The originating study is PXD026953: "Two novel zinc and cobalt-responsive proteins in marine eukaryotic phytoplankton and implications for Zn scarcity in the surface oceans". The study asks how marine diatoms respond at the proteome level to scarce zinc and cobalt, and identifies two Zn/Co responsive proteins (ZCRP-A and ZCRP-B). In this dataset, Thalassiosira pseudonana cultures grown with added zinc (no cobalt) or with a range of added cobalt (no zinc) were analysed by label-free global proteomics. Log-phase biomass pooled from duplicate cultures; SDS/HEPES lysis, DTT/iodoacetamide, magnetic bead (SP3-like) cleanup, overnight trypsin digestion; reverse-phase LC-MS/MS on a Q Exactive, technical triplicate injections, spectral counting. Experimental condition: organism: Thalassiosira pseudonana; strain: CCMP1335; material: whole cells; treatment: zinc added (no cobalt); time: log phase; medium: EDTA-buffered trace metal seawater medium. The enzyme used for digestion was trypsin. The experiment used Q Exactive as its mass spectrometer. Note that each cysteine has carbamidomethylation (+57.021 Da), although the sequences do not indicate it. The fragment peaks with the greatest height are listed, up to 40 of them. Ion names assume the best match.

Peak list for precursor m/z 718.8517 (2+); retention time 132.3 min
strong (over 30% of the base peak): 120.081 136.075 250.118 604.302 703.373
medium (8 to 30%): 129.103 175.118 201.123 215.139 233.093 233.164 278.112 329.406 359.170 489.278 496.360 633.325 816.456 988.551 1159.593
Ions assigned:
- y1+, 175.118
- y4+, 489.278
- y5+, 604.302
- y6+, 703.373
- y7+, 816.456
- y10+, 1159.593
- b2+, 278.112
- a2+, 250.118
- imm. Y, 136.075
Likeliest peptide: NYDDLLVDSNLR
Probability correct: 99%
Modified residues: none; Formula: C61H97N17O23; Theoretical neutral mass: 1435.6943 Da; Matched intensity: 62%; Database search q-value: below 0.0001; Residues whose order the peaks leave open: N1-Y2, D3-L5, S9-L11